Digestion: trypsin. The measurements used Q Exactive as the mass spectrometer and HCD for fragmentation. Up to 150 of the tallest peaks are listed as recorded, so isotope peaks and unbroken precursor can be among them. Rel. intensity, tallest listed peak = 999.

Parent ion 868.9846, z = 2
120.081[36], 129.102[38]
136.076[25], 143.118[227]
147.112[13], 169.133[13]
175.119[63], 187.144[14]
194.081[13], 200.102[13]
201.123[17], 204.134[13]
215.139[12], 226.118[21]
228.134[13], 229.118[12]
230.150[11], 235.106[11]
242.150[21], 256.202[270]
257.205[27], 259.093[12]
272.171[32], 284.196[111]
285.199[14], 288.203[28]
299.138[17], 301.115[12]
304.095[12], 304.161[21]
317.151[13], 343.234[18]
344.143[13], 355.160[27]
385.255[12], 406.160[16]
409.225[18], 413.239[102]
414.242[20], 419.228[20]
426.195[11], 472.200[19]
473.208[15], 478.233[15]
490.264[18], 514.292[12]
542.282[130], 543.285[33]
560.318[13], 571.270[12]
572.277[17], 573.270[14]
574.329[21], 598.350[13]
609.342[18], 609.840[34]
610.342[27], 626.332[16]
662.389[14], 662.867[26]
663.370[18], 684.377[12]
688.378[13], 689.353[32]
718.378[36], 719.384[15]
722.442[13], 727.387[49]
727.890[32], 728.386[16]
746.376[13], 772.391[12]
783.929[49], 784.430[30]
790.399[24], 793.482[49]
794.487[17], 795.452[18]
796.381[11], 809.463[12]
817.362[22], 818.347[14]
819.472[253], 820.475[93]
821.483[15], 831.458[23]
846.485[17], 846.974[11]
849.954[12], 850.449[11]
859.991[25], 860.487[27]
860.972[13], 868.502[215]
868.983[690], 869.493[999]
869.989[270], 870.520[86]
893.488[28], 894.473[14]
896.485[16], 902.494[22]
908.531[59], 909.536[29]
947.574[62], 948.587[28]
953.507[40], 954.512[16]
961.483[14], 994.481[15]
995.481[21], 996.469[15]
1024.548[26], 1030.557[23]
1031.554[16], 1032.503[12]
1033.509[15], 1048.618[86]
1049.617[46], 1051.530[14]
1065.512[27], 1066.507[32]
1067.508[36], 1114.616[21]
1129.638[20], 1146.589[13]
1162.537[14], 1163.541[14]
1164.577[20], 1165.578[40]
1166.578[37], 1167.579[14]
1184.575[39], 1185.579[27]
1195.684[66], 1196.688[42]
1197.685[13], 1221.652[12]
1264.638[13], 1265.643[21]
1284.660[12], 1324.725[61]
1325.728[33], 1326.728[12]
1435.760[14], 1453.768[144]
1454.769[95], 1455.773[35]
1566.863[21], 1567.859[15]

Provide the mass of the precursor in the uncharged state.
Take the m/z, subtract 1.00728, multiply what remains by 2, and you get 1735.955 Da.

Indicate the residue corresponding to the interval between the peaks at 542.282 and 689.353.
The gap equals 147.071 and corresponds to phenylalanine (F), which has a residue mass of 147.068.

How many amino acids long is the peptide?
14 residues.

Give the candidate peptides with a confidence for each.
{"(cam)-IIEEFTKPLSLSFR": 0.85}

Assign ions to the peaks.
Imm-F 120.08
a_1 143.12
y_1 175.12
int LS 201.12
int TK 230.15
int SF 235.11
a_2 256.20
a_2 M+1 257.21
int EE 259.09
b_2 284.20
b_2 M+1 285.20
int EEF 406.16
b_3 413.24
b_3 M+1 414.24
b_4 542.28
b_4 M+1 543.29
y_10²⁺ 598.35
y_5 609.34
y_11²⁺ 662.87
y_11²⁺ M+1 663.37
b_5 689.35
y_12-H2O²⁺ 718.38
y_12²⁺ 727.39
y_12²⁺ M+1 727.89
y_12²⁺ M+2 728.39
b_6-H2O 772.39
y_13²⁺ 783.93
y_13²⁺ M+1 784.43
b_6 790.40
y_7 819.47
y_7 M+1 820.48
y_7 M+2 821.48
precursor²⁺ 868.98
y_8 947.57
y_9 1048.62
y_9 M+1 1049.62
y_10 1195.68
y_10 M+1 1196.69
y_10 M+2 1197.69
y_11 1324.73
y_11 M+1 1325.73
y_11 M+2 1326.73
y_12-H2O 1435.76
y_12 1453.77
y_12 M+1 1454.77
y_12 M+2 1455.77
y_13 1566.86
y_13 M+1 1567.86

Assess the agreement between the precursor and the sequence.
The mass error is +2.2 ppm, as the calculated m/z is 868.9827.

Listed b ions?
b2, b3, b4, b5 and b6.